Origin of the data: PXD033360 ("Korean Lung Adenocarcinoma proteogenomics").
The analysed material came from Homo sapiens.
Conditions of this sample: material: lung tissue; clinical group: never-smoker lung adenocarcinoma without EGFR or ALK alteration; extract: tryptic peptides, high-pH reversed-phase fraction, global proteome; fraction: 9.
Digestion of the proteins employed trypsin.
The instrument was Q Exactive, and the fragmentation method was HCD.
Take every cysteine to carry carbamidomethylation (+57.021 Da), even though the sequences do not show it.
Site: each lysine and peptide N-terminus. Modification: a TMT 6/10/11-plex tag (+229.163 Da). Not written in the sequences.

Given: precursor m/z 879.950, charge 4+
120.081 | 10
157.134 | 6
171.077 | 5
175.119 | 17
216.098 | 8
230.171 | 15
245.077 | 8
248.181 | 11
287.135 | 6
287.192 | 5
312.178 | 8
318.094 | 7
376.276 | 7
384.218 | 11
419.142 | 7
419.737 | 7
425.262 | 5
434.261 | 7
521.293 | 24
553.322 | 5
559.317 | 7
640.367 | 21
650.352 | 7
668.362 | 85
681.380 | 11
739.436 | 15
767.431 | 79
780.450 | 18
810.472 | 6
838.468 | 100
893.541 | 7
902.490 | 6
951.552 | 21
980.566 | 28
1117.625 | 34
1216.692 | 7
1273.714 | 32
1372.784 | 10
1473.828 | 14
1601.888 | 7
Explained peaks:
immonium F	120.08
y1	175.12
internal SQ	216.10
intact tag	230.17
internal DE	245.08
internal SQA	287.14
b1	287.19
y2	312.18
internal SDD	318.09
internal TSDD	419.14
y3	425.26
b2	434.26
b3	521.29
y4	553.32
y9++	559.32
a4	640.37
b4-H2O	650.35
b4	668.36
y5	681.38
a5	739.44
b5	767.43
y6	780.45
a6	810.47
b6	838.47
y7	893.54
y16++	902.49
b7	951.55
y8	980.57
y9	1117.63
y10	1216.69
y11	1273.71
y12	1372.78
y13	1473.83
y14	1601.89
Top hit: GFSFVAITSDDESQAMQTVGVHSIVQQLHR (firm, 99%)
PTMs: only the fixed ones; Calculated mass: 3515.7670 Da; Bonds covered: 22 of 29; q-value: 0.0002